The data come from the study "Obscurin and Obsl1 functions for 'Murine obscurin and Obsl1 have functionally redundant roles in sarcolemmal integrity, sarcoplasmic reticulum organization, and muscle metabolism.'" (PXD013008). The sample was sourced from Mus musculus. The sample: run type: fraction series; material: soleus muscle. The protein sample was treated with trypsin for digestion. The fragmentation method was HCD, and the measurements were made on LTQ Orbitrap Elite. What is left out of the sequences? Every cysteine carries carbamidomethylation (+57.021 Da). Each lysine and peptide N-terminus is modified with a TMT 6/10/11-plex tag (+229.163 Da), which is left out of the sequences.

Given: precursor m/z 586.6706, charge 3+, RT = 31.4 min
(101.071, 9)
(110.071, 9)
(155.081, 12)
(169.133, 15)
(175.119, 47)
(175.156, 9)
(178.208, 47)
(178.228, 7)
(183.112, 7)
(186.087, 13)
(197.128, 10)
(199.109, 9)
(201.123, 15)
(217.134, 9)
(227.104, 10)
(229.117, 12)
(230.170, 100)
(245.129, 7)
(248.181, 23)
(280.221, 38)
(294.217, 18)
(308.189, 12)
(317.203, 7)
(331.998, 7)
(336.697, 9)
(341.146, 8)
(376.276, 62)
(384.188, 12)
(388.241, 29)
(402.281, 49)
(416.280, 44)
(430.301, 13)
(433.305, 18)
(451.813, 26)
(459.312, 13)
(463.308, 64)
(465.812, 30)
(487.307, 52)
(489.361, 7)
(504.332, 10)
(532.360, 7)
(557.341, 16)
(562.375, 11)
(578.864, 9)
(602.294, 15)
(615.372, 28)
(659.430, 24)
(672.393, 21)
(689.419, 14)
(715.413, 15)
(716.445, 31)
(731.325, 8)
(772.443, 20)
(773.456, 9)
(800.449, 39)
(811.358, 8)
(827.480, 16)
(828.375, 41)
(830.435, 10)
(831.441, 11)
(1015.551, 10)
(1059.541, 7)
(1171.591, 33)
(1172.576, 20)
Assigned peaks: 175.119 is y1 +R | 602.294 is y5 | 731.325 is y6 +E | 828.375 is y7 +P | 1171.591 is y10 +PFV | 294.217 is b1²⁺ +K | 416.280 is b3²⁺ +PF | 465.812 is b4²⁺ +V | 578.864 is b6²⁺ +PE | 384.188 is y3-NH3 | 811.358 is y7-NH3 | 341.146 is internal PEN | 230.170 is tag ion
Assignment: KPFVPENSPER
Posterior probability: 99%
Close rivals: none found
PTMs: only the fixed ones
Elemental formula: C74[13C]8H130N18[15N]2O22
Error: +1.3 ppm
Share of listed intensity explained: 28%
Cleavages seen: 6 of 10
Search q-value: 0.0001
From protein: Surfeit locus protein 1 (Surf1, P09925)
Location: 220-230
Precursor neutral mass: 1756.990 Da
Further peaks fit a co-eluting peptide: GTVQGQLQGPVSK (3+), giving 376.276 is y1 | 388.241 is b2 | 463.308 is y2 | 487.307 is b3 | 562.375 is y3 | 659.430 is y4 | 672.393 is b5 | 800.449 is b6